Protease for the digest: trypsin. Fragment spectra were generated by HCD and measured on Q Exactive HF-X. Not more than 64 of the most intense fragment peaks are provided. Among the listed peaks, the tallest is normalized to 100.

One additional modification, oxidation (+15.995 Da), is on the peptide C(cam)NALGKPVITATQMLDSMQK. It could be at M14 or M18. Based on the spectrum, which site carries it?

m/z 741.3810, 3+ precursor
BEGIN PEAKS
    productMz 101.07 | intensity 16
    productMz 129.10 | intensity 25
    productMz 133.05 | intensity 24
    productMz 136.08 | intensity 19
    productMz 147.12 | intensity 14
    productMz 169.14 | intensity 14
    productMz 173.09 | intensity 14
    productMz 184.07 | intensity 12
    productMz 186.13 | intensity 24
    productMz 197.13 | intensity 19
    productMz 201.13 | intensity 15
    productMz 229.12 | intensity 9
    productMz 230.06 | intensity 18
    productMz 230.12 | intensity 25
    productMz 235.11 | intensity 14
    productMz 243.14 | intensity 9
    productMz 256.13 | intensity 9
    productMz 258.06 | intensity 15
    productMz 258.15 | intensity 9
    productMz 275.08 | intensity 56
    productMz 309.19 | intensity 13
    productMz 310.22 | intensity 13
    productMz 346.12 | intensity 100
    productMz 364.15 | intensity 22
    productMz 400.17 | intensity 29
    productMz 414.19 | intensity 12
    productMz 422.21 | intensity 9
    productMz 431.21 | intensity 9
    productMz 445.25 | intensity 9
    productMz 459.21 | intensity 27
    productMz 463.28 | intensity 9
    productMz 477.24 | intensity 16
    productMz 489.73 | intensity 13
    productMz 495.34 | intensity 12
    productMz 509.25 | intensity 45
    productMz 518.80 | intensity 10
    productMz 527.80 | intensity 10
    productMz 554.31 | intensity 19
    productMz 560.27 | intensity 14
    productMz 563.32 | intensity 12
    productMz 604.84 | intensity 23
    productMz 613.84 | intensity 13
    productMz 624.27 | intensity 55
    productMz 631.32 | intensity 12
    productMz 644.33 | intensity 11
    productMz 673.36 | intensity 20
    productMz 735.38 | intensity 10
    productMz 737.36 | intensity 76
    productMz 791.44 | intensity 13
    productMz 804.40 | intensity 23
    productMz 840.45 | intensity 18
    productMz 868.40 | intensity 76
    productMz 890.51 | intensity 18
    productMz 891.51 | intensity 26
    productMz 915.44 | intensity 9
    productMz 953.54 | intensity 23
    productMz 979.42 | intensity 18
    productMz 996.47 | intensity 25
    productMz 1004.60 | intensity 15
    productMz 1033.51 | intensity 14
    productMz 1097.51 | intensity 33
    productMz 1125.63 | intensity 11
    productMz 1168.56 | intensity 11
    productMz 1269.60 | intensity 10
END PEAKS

A fit to y4 at 509.25, y5 at 624.27 and y6 at 737.36 is obtained with M18 and not with M14. Site: M18. Peptide: C(cam)NALGKPVITATQMLDSM(ox)QK.

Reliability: 99%
Peak assignments: 147.12 is y1; 422.21 is y3; 509.25 is y4; 624.27 is y5; 737.36 is y6; 868.40 is y7; 996.47 is y8; 1097.51 is y9; 1168.56 is y10; 1269.60 is y11; 275.08 is b2; 346.12 is b3; 459.21 is b4; 644.33 is b6; 840.45 is b8; 953.54 is b9; 527.80 is b10(2+); 1125.63 is b11; 563.32 is b11(2+); 613.84 is b12(2+); 129.10 is y1-H2O; 258.15 is y2-NH3; 560.27 is y5-CH4SO; 673.36 is y6-CH4SO; 804.40 is y7-CH4SO; 489.73 is y8-H2O(2+); 1033.51 is y9-CH4SO; 258.06 is b2-NH3; 518.80 is b10-H2O(2+); 554.31 is b11-H2O(2+); 604.84 is b12-H2O(2+); 133.05 is a1; 431.21 is a4; 735.38 is precursor-H2O(3+); 169.14 is PV-CO internal; 173.09 is TA internal; 186.13 is GK internal; 197.13 is PV internal; 201.13 is LD-CO internal; 229.12 is LD internal; 230.12 is TQ internal; 310.22 is PVI internal; 101.07 is imm(Q)
Another precursor seems to contribute: YAELIVSTGVNVSK, 2+, precursor 740.42. Ions: 235.11 is b2; 364.15 is b3; 477.24 is b4; 791.44 is y8; 890.51 is y9